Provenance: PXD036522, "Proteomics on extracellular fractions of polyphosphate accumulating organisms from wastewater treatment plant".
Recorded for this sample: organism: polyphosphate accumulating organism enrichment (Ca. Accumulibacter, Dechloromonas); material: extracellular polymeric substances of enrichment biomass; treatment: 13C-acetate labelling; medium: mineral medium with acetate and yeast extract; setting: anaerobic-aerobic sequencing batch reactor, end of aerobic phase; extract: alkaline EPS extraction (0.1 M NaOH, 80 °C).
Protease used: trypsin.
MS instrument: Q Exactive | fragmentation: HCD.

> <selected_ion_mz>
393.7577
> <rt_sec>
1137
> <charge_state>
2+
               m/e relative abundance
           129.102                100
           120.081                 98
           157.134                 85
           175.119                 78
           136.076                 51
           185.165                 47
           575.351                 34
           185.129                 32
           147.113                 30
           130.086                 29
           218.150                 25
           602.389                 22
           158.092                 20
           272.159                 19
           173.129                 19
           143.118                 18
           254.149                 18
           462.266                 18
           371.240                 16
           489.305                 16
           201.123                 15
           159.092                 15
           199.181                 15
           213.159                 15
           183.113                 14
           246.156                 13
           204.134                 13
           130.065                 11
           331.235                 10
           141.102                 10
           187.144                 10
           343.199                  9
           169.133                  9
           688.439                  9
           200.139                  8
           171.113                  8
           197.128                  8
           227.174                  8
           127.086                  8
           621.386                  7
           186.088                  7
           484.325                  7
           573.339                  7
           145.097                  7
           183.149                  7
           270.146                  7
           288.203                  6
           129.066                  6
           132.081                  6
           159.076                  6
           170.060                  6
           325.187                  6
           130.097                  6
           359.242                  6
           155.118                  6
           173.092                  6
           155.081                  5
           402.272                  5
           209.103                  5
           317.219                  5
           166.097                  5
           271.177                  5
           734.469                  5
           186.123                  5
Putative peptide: ALLSALAK
Probability correct: 99%
Next best: none in contention
Molecular formula: C36H67N9O10 | Error: -0.3 ppm | Matched intensity: 37% | Bonds covered: 6 of 7 | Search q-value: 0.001
Peak identities: y1-18 (129.102); y1-17 (130.086); y1 (147.113); a2 (157.134); b2 (185.129); y2-18 (200.139); y2-17 (201.123); y2 (218.150); int(LSA-18) (254.149); int(LSA) (272.159); y3 (331.235); int(SALA) (343.199); y4 (402.272); y5 (489.305); y6 (602.389)